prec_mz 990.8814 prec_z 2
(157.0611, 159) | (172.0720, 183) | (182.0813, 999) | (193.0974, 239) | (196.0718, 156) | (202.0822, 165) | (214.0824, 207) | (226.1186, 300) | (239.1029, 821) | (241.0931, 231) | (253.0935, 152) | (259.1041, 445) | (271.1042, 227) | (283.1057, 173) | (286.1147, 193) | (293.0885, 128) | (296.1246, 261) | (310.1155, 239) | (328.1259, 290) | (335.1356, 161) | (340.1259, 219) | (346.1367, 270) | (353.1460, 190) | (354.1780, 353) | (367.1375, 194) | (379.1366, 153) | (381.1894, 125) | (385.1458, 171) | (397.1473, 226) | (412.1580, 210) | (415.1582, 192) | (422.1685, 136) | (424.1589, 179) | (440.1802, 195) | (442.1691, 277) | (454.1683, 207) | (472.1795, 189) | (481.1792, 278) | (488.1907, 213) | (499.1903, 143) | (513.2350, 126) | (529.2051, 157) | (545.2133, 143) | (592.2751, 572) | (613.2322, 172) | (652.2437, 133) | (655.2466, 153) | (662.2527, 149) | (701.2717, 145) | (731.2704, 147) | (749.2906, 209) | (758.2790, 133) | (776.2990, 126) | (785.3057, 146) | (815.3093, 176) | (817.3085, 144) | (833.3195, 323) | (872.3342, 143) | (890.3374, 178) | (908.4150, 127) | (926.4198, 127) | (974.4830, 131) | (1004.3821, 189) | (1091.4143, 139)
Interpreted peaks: 182.0813: y1 | 239.1029: y2 | 296.1246: y3 | 353.1460: y4 | 440.1802: y5 | 785.3057: y10 | 872.3342: y11 | 172.0720: b3 | 259.1041: b4 | 346.1367: b5 | 335.1356: y4-H2O | 422.1685: y5-H2O | 241.0931: b4-H2O | 328.1259: b5-H2O | 385.1458: b6-H2O | 442.1691: b7-H2O | 499.1903: b8-H2O | 613.2322: b10-H2O | 833.3195: b12-H2O | 890.3374: b13-H2O | 1004.3821: b15-H2O | 1091.4143: b16-H2O | 202.0822: int(GGS)
Proposed peptide: GGGSSGGGGGGYGGGSSGGGSSSGGGY
Confidence: 0.90
Mods: none; Mass error: +0.2 ppm; Intensity explained: 44%; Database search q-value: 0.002; Observed mass: 1979.748 Da; Order taken from the database: G6-S16, G18-S22

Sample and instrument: The origin of the sample is Caenorhabditis elegans. Recorded for this sample: strain: syp-4::ha(ie29); gfp::cosa-1(meIs8); genotype: HA-tagged SYP-4, GFP-tagged COSA-1; material: meiotic nuclei from germline; time: young adult (48 hours after L1); medium: peptone-enriched nematode growth medium with E. coli OP50; treatment: bait: anti-HA antibody (SYP-4::HA); extract: anti-HA immunoprecipitation, in-gel digestion. Proteins were subjected to digestion with chymotrypsin.